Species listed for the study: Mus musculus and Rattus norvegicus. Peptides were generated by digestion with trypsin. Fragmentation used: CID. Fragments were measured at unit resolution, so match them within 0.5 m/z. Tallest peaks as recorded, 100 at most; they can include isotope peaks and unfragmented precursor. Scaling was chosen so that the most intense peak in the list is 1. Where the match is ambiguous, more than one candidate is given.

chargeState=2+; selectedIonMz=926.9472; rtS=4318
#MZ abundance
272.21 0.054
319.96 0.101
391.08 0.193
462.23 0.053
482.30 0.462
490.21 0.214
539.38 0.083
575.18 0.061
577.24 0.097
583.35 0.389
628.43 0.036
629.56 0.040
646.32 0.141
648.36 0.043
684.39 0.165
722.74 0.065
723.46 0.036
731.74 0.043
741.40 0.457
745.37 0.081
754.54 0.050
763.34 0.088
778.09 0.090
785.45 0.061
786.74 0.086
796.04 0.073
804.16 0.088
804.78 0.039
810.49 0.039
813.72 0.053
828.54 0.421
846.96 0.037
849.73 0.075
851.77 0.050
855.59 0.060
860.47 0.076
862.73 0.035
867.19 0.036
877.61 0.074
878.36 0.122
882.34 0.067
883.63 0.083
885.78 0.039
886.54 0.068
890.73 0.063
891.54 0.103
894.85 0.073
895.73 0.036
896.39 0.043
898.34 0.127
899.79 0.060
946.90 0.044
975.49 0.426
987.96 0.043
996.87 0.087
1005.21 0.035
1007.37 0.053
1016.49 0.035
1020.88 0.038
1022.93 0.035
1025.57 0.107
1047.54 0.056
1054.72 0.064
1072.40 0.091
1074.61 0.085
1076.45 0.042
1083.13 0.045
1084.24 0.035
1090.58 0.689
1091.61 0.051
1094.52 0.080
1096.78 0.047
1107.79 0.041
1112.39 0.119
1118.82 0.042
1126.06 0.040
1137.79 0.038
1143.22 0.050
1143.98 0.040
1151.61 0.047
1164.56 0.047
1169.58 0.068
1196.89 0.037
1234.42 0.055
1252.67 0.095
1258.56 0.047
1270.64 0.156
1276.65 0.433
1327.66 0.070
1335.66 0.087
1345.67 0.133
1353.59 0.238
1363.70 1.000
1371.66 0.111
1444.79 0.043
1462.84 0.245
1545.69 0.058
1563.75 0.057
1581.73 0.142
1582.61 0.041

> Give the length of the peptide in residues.
Peptide length = 17 residues.

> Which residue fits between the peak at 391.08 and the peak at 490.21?
Measured gap 99.13 versus residue mass 99.07: a match to valine (V).

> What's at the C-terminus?
Arginine, written R.

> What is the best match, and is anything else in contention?
1) DFGAVSWDFSGTTPLPR (high)

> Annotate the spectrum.
y_12 = 1363.70, y_10 = 1090.58, y_4 = 482.30, y_7 = 741.40, y_11 = 1276.65, y_9 = 975.49, y_8 = 828.54, y_5 = 583.35, y_13 = 1462.84, b_13-H2O = 1353.59, b_5 = 490.21, b_4 = 391.08, y_6 = 684.39, b_12 = 1270.64, b_15 = 1581.73, y_12-H2O = 1345.67, b_8 = 878.36, b_10 = 1112.39, b_13 = 1371.66, b_9 = 1025.57, b_6 = 577.24, b_12-H2O = 1252.67, b_7 = 763.34, b_7-H2O = 745.37, b_10-H2O = 1094.52, y_15++ = 796.04, b_11 = 1169.58, b_15-H2O = 1563.75, y_2 = 272.21, a_5 = 462.23, b_9-H2O = 1007.37, y_10 13C = 1091.61, y_11-H2O = 1258.56, y_13-H2O = 1444.79, b_15 13C = 1582.61, y_8-H2O = 810.49, y_7-H2O = 723.46